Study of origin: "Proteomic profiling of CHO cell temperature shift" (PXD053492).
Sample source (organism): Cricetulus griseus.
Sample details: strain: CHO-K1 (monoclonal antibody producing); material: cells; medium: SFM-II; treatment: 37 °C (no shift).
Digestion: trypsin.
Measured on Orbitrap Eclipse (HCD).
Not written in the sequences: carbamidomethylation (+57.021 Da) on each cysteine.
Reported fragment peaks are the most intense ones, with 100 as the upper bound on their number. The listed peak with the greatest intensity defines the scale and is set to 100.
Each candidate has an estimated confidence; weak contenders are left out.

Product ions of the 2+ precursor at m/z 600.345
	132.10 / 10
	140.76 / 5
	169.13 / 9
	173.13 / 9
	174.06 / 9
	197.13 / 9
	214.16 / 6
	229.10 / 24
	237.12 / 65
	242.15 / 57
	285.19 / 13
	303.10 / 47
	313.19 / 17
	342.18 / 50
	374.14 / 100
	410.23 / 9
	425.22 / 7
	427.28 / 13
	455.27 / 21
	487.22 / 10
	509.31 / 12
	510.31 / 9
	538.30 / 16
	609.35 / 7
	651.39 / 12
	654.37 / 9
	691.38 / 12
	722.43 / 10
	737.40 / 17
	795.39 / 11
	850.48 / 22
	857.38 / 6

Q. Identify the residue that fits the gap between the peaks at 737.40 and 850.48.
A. That is a gap of 113.08, so it matches leucine or isoleucine (L/I) (residue mass 113.08).

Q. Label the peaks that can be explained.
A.
y2 +FA 237.12
y6 691.38
b3 +AGL 242.15
b4 +A 313.19
b5 +P 410.23
b6 +V 509.31
b8 +PM 737.40
b9 +I 850.48
a3 214.16
a4 285.19
internal-PMI 342.18
internal-PVPM 425.22
internal-PMII 455.27
internal-PVPMI 538.30
internal-PVPMII 651.39

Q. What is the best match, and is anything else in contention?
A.
1. AGLAPVPMIIFA | 0.99

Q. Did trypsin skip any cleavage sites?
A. There are none.

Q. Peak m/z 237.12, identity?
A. The peak at m/z 237.12 belongs to y2, i.e. the last 2 residues (FA), charge 1+.

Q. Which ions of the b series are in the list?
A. b3, b4, b5, b6, b8 and b9.